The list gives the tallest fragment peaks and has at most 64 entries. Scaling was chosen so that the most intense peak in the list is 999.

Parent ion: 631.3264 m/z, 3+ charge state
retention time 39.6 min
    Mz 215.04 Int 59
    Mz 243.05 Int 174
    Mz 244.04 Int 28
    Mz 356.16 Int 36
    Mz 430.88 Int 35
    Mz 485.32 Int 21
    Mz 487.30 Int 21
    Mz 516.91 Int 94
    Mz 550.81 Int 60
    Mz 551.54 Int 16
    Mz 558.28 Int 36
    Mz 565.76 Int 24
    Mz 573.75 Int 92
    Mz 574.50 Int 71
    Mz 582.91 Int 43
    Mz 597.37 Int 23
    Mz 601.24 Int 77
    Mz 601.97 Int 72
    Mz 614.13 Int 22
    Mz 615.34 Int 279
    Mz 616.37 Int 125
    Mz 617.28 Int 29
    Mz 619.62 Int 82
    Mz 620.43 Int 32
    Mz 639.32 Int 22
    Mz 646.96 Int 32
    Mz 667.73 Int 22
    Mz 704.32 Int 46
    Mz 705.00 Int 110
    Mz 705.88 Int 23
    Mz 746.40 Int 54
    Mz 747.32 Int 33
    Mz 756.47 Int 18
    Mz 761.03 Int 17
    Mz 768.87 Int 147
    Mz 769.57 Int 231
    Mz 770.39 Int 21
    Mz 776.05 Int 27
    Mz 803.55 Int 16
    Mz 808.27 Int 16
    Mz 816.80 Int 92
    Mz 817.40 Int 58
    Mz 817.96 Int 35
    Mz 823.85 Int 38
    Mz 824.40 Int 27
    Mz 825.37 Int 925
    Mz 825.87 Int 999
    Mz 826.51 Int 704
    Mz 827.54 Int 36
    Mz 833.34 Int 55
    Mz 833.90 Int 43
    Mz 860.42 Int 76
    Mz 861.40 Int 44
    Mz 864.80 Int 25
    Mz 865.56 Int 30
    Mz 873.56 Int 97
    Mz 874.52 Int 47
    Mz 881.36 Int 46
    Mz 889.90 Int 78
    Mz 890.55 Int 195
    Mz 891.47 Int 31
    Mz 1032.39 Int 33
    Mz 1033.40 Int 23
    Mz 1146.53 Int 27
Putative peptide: IELEDRFENMGAQLVK [0.99]
Modifications: none; Error: +3.4 ppm; Intensity explained: 47%; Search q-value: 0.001; Observed mass: 1890.957 Da; Termini: one end was not made by the enzyme
Annotation:
y4+	487.30
y5+	558.28
y6+	615.34
y7+	746.40
y8+	860.42
y8++	430.88
y11++	646.96
y12++	704.32
y13++	768.87
y14++	825.87
y15++	889.90
b2+	243.05
b3+	356.16
b4+	485.32
b6+	756.47
b8+	1032.39
b8++	516.91
b9+	1146.53
b9++	573.75
b10++	639.32
b11++	667.73
b14++	823.85
b15++	873.56
y6-H2O+	597.37
a2+	215.04
y14-H2O++ or y14-NH3++	816.80
y6+ M+1	616.37
y7+ M+1	747.32
y8+ M+1	861.40
b8+ M+1	1033.40

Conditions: Conditions of this sample: organism: Homo sapiens; material: blood serum; extract: polymeric IgA1 fraction. Cleaved with trypsin. Spectrometer: LTQ Orbitrap Velos. Expect fragment mass errors of up to 0.5 m/z.